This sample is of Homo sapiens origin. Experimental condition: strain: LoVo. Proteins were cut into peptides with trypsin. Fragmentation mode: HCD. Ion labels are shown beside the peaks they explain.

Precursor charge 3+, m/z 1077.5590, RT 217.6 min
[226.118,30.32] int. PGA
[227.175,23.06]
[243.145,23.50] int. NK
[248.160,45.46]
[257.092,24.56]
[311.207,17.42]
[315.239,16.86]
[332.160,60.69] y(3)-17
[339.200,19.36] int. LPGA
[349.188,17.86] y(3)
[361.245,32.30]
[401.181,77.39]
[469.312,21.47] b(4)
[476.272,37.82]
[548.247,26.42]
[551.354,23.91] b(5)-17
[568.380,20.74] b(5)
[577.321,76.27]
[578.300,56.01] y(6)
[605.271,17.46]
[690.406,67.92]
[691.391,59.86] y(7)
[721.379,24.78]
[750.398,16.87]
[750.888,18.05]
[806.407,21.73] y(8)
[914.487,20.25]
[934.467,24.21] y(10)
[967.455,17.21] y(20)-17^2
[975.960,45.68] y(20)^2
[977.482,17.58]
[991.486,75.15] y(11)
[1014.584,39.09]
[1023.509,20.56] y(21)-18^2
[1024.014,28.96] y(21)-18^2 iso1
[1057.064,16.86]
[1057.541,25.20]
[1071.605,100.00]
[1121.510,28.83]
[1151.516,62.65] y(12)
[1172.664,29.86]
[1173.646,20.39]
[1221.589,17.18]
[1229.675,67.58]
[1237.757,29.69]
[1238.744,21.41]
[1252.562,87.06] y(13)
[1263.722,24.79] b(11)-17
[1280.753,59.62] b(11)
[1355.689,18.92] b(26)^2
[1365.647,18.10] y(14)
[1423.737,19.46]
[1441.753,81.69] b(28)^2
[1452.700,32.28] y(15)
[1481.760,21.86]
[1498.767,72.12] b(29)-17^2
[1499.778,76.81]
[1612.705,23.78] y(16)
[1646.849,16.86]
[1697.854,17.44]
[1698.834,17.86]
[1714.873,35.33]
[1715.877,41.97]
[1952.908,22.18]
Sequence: [Carbamyl]-IIAKVLEDNKLPGAIC[Carbamidomethyl]SLTC[Carbamidomethyl]GGADIGTAMAK (55%) / IIAK[Carbamyl]VLEDNKLPGAIC[Carbamidomethyl]SLTC[Carbamidomethyl]GGADIGTAMAK (45%)
Taxon: Homo sapiens